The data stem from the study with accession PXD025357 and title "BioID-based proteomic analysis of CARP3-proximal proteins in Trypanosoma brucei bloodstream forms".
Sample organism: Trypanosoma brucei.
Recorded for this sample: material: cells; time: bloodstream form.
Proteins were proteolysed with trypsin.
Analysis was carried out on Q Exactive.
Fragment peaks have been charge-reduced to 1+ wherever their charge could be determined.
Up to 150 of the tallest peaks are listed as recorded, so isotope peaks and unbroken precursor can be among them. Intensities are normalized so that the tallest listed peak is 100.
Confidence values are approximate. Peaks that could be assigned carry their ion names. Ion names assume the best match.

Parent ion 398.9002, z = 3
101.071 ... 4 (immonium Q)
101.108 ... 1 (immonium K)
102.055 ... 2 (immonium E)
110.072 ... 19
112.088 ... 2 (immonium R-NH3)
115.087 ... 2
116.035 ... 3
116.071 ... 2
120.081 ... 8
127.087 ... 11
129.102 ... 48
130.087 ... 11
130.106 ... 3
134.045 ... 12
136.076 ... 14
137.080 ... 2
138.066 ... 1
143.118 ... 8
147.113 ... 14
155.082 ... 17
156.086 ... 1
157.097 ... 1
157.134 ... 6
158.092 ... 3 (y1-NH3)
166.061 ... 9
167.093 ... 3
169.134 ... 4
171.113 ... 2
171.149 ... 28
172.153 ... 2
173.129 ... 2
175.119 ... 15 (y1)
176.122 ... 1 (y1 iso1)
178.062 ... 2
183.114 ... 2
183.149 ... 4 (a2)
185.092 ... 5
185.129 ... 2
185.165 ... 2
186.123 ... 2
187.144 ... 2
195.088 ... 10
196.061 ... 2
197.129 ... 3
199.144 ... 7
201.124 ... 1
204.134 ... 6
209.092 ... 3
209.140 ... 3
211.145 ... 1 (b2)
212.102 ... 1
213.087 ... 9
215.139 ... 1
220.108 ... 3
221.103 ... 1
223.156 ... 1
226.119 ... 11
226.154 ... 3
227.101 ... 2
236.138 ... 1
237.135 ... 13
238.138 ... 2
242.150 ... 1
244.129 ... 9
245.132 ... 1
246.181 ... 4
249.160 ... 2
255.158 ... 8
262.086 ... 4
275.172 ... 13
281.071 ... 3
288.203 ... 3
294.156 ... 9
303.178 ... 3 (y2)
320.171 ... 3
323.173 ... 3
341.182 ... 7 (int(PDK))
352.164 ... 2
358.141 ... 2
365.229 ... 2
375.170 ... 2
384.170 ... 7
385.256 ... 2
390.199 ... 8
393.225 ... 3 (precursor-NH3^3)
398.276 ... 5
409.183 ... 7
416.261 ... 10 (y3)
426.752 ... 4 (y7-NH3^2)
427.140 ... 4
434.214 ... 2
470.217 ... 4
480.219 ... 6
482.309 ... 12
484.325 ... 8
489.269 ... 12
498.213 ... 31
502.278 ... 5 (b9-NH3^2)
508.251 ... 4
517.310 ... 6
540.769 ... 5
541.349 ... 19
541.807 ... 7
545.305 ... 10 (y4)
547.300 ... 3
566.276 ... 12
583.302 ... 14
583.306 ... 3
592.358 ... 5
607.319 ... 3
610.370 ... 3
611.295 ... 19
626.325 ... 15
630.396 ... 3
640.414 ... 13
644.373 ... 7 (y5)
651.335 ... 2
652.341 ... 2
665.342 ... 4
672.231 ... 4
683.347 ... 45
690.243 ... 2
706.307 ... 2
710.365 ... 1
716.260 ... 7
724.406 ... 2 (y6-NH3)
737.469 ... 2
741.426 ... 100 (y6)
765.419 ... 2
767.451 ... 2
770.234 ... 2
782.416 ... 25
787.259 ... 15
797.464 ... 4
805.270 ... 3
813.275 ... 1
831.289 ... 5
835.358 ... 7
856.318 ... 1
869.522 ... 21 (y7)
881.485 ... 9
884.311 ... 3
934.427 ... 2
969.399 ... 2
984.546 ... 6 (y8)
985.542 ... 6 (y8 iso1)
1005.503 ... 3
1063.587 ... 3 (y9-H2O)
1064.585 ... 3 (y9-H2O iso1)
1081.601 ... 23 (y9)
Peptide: IPDKPVELQR
Match confidence: near certain
Could also be: n/a
Chemical formula: C53H91N15O16
Monoisotopic mass: 1193.6768 Da
Explained intensity: 24%
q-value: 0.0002
Residues the ladder does not order: none